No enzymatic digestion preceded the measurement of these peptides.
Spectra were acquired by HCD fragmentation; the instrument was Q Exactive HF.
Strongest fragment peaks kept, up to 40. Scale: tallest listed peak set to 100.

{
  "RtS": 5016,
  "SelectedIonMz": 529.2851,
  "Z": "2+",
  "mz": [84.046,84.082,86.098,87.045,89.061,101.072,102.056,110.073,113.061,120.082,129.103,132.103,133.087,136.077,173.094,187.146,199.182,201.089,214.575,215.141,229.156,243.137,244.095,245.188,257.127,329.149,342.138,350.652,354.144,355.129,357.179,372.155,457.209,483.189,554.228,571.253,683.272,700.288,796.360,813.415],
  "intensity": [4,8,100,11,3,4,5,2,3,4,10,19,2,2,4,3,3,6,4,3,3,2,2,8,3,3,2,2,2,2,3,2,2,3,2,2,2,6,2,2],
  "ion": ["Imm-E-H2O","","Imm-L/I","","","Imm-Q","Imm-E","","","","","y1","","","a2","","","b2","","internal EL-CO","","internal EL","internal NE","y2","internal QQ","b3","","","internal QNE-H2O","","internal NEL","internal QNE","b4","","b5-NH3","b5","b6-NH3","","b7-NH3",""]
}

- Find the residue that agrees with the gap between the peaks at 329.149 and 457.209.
  It works out to 128.060, which fits glutamine (Q) (residue mass 128.059).

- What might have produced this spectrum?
  AEQQNELIL, probability 99%

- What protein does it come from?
  Nuclear factor related to kappa-B-binding protein (NFRKB, Q6P4R8), residues 82 to 90.

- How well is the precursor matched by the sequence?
  The deviation from the calculated m/z of 529.2798 is +9.9 ppm.

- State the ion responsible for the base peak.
  Assignment for m/z 86.098: Imm-L/I, i.e. the immonium ion of leucine or isoleucine.

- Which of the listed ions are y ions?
  y1 and y2.